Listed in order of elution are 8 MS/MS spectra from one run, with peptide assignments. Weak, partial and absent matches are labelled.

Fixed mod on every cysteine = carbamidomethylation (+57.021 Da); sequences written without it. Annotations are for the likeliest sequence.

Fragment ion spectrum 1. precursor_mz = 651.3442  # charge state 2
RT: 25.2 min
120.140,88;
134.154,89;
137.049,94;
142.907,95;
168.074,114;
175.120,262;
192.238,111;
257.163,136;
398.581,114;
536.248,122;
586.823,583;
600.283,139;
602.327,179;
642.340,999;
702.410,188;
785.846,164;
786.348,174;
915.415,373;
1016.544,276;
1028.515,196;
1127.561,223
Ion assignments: 175.120 (y1 +R) | 702.410 (y6) | 1016.544 (y9 +ANQ[+0.9840]) | 586.823 (y10^2 +R) | 600.283 (b5) | 915.415 (b8 +SVE) | 1028.515 (b9 +L) | 1127.561 (b10 +V) | 257.163 (y2-NH3) | 642.340 (precursor-H2O^2)
Ranked matches:
- ERANQ[+0.9840]SVELVR	likely, 80%
- ERAN[+0.9840]QSVELVR	unlikely, 20%
Species: Ferrimicrobium acidiphilum

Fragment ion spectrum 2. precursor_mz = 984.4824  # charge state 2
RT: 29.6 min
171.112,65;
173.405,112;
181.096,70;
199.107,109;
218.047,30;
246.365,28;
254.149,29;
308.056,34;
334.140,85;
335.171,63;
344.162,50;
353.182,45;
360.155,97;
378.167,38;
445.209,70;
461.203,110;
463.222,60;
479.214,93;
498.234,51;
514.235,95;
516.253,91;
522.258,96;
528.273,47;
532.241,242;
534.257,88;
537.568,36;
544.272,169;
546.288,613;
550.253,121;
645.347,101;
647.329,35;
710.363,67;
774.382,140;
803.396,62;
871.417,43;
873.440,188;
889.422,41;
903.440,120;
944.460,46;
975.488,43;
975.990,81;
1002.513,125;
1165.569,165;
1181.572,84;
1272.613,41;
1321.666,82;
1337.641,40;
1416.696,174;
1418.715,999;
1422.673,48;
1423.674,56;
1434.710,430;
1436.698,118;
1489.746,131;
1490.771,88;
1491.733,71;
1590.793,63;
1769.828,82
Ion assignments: none
Ranked matches: no reliable match

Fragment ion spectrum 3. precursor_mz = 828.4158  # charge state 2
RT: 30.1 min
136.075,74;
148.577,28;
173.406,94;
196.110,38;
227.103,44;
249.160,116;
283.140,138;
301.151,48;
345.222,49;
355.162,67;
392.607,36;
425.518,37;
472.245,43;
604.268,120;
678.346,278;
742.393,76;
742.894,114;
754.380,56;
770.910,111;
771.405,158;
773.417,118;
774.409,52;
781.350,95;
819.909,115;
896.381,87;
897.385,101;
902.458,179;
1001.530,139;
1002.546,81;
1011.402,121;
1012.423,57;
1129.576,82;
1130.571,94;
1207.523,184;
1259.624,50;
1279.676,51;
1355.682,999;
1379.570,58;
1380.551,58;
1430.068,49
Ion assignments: 345.222 (y3 +LGR) | 773.417 (y7) | 902.458 (y8 +E) | 1001.530 (y9 +V) | 1130.571 (y10 +Q[+0.9840]) | 1355.682 (y12 +PQ) | 678.346 (y12^2) | 742.393 (y13^2 +K) | 770.910 (y14^2 +G) | 301.151 (b3 +DGK) | 754.380 (b7) | 283.140 (b3-H2O) | 819.909 (precursor-NH3^2) | 355.162 (PQQ[+0.9840] internal) | 742.894 (y13^2 M+1) | 771.405 (y14^2 M+1)
Ranked matches:
- DGKPQQ[+0.9840]VEGEELLGR	likely, 75%
- DGKPQ[+0.9840]QVEGEELLGR	unlikely, 25%
Species: Ferrimicrobium acidiphilum

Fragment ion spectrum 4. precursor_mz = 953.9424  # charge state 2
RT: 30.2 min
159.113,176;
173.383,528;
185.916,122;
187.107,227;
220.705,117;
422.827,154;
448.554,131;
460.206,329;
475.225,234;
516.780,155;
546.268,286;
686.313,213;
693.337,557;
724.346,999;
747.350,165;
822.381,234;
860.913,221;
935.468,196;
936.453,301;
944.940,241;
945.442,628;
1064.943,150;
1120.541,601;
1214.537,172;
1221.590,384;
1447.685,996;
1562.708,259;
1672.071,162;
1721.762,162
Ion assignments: 475.225 (y4) | 546.268 (y5 +A) | 693.337 (y6 +F) | 935.468 (y8 +EI) | 1120.541 (y10 +GQ) | 1221.590 (y11 +T) | 1447.685 (y13 +PE) | 724.346 (y13^2) | 1562.708 (y14 +D) | 187.107 (b2 +SV) | 460.206 (b5 +GTD) | 1214.537 (b12) | 159.113 (a2) | 944.940 (precursor-H2O^2) | 945.442 (precursor-NH3^2)
Ranked matches:
- SVGTDPETGQEIFAQN[+0.9840]GR	possible, 55%
- SVGTDPETGQEIFAQ[+0.9840]NGR	possible, 40%
Species: Ferrimicrobium acidiphilum

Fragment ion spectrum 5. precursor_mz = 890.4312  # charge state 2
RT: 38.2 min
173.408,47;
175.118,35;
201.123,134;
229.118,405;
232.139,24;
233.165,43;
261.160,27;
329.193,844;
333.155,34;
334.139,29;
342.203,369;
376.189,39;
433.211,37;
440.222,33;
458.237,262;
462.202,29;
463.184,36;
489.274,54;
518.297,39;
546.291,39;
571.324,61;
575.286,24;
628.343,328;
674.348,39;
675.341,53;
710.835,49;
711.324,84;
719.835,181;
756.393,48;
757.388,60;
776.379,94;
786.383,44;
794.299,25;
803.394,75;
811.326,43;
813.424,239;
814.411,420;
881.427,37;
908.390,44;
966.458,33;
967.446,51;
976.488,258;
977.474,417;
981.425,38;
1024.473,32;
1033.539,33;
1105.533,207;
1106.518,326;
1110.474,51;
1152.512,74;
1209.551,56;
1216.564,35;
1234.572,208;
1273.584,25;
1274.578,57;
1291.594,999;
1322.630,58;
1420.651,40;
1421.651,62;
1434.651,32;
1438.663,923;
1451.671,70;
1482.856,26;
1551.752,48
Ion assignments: 175.118 (y1 +R) | 232.139 (y2 +G) | 329.193 (y3 +P) | 458.237 (y4 +E) | 571.324 (y5 +L) | 628.343 (y6 +G) | 757.388 (y7 +Q[+0.9840]) | 814.411 (y8 +G) | 977.474 (y9 +Y) | 1106.518 (y10 +E) | 1234.572 (y11 +Q) | 1291.594 (y12 +G) | 1438.663 (y13 +F) | 719.835 (y13^2) | 1551.752 (y14 +I) | 776.379 (y14^2) | 229.118 (b2 +DL) | 342.203 (b3 +I) | 489.274 (b4 +F) | 546.291 (b5 +G) | 674.348 (b6 +Q) | 803.394 (b7 +E) | 966.458 (b8 +Y) | 1152.512 (b10 +GQ[+0.9840]) | 1209.551 (b11 +G) | 1322.630 (b12 +L) | 1451.671 (b13 +E) | 440.222 (y4-H2O) | 1216.564 (y11-H2O) | 1273.584 (y12-H2O) | 1274.578 (y12-NH3) | 1420.651 (y13-H2O) | 1421.651 (y13-NH3) | 710.835 (y13-H2O^2) | 711.324 (y13-NH3^2) | 1434.651 (b13-NH3) | 201.123 (a2) | 518.297 (a5) | 881.427 (precursor-H2O^2) | 233.165 (IF-CO internal) | 261.160 (IF internal) | 333.155 (FGQ internal) | 462.202 (FGQE internal)
Ranked matches:
- DLIFGQEYGQ[+0.9840]GLEPGR	probable, 95%
Formula: C79H118N20O27
Species: Ferrimicrobium acidiphilum
Order taken from the database: D1-L2

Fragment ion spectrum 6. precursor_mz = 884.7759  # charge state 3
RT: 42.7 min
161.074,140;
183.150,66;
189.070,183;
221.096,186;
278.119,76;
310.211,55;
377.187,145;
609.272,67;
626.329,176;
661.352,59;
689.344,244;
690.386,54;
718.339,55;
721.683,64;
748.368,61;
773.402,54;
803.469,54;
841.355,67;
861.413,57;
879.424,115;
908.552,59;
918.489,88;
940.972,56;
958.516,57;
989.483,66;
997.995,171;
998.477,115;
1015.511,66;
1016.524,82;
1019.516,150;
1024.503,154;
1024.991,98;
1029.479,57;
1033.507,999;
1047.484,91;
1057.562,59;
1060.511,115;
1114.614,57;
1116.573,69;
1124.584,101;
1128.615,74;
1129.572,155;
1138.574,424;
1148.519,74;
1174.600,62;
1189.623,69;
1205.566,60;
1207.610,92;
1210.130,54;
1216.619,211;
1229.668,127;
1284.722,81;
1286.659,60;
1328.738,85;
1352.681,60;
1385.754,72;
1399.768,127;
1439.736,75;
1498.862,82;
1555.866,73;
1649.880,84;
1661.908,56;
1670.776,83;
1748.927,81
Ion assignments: 221.096 (y2 +MA) | 278.119 (y3 +G) | 377.187 (y4 +V) | 1047.484 (b10) | 1148.519 (b11 +T) | 1205.566 (b12 +G) | 1670.776 (b17) | 940.972 (b19^2 +PL) | 997.995 (b20^2 +N) | 1033.507 (b21^2 +A) | 1138.574 (b23^2 +PI) | 1216.619 (b25^2 +VG) | 609.272 (b6-H2O) | 1029.479 (b10-H2O) | 989.483 (b20-NH3^2) | 1024.503 (b21-H2O^2) | 1024.991 (b21-NH3^2) | 1129.572 (b23-H2O^2) | 1207.610 (b25-H2O^2) | 161.074 (GM-CO internal) | 189.070 (GM internal) | 310.211 (PIV internal)
Ranked matches:
- FAGSTYSYGITGLSGAHPLNAPIVGMA	probable, 90%
Formula: C120H182N30O36S
Species: Ferrimicrobium acidiphilum
Order taken from the database: F1-I10, L13-H17, P18-L19, P22-I23, M26-A27

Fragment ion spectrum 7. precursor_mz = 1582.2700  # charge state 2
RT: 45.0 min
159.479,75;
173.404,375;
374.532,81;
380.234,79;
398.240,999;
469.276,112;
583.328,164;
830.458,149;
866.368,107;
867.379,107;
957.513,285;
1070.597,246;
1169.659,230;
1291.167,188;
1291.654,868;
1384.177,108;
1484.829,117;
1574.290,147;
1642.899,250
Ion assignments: 398.240 (y4) | 469.276 (y5 +A) | 583.328 (y6 +N) | 957.513 (y9 +QFV) | 1070.597 (y10 +I) | 1169.659 (y11 +V) | 1484.829 (y14 +TN[+0.9840]V) | 1642.899 (y16 +SA) | 1291.167 (y26^2) | 866.368 (b8)
Ranked matches:
- FYSGQPAN[+0.9840]GNGGEQLSATN[+0.9840]VVIQFVNAPPGK	possible, 55%
- FYSGQPAN[+0.9840]GN[+0.9840]GGEQLSATNVVIQFVNAPPGK	unlikely, 15%
- FYSGQPANGN[+0.9840]GGEQLSATN[+0.9840]VVIQFVNAPPGK	unlikely, 5%

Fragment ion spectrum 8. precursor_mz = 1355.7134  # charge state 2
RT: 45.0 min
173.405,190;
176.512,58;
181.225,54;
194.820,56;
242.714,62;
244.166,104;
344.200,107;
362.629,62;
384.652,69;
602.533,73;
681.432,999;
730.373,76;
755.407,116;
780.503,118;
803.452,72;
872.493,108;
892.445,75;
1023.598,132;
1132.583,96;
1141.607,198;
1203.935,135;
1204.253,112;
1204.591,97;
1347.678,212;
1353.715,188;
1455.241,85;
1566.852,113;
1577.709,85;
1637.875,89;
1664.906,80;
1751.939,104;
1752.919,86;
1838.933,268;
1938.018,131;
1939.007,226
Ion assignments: 244.166 (y2 +PK) | 681.432 (y6) | 780.503 (y7 +V) | 1023.598 (y9 +GW) | 1353.715 (y12 +NTN[+0.9840]) | 1566.852 (y14 +NV) | 1637.875 (y15 +A) | 1751.939 (y16 +N) | 1838.933 (y17 +S) | 1938.018 (y18 +V) | 872.493 (b9) | 1132.583 (y21-NH3^2) | 755.407 (b8-H2O) | 344.200 (PFV internal) | 1939.007 (y18 M+1)
Ranked matches:
- TLAGSPFVVSNANVNTN[+0.9840]GWVPINLPK	likely, 80%
- TLAGSPFVVSNANVN[+0.9840]TNGWVPINLPK	unlikely, 5%
Species: Ferrimicrobium acidiphilum

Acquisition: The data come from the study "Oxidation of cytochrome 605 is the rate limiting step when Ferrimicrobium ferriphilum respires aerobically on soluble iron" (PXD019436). organism=Ferrimicrobium acidiphilum DSM 19497. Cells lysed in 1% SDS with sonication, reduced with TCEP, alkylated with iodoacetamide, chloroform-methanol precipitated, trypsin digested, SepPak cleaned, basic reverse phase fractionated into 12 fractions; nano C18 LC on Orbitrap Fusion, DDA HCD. The sample: strain: DSM 19497; material: cells. The proteins were cleaved with trypsin. MS instrument: Orbitrap Fusion | fragmentation: HCD.